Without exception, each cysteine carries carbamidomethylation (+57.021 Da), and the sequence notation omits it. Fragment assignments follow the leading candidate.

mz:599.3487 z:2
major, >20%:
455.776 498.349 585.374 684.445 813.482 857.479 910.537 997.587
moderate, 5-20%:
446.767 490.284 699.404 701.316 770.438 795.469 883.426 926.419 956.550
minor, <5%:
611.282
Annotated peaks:
y4: 498.349
y5: 585.374
y6: 684.445
y7: 813.482
y8: 910.537
y8++: 455.776
y9: 997.587
y7-H2O: 795.469
y8-H2O++: 446.767
y9-H2O++: 490.284
Call: SLSPEVSPLLR
Match confidence: very strong, 99%
Mods: none | Mass error: +5.3 ppm | Matched intensity: 82% | Peptide ends: one end was not made by the enzyme

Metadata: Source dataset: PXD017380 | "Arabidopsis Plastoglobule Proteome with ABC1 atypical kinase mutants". The sample derives from Arabidopsis thaliana. The peptides come from proteins digested with trypsin. Source instrument: Q Exactive.